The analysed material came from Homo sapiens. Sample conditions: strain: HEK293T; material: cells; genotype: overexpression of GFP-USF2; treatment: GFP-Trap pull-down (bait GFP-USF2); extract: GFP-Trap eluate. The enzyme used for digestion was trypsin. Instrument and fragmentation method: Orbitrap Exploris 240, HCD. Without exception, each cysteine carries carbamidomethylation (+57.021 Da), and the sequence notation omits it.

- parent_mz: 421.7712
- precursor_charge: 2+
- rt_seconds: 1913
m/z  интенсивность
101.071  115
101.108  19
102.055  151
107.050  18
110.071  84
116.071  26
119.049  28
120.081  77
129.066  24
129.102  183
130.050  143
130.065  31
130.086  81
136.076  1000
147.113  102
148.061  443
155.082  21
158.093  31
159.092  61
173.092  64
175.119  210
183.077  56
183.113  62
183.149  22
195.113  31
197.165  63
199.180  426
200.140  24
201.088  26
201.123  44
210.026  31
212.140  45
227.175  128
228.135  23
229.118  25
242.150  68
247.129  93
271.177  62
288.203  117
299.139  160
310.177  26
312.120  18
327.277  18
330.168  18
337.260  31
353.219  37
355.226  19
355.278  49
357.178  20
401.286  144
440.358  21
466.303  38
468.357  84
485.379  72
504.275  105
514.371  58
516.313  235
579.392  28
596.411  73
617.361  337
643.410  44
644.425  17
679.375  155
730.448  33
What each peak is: y_1 148.061, y_2 247.129, b_4 468.357, b_5 596.411, y_1-H2O 130.050, y_2-H2O 229.118, y_3-H2O 357.178, b_3-H2O 337.260, b_5-NH3 579.392, a_1 101.108, a_3 327.277, a_4 440.358, Imm-Q 101.071, Imm-E 102.055
Possible peptides: {"KLLLQVE": "85%", "something else": "15%"}
Mods: none; Elemental formula: C39H71N9O11; Calculated monoisotopic mass: 841.5273 Da; Share of listed intensity explained: 21%; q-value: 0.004; Order not shown by the fragments: K1-L4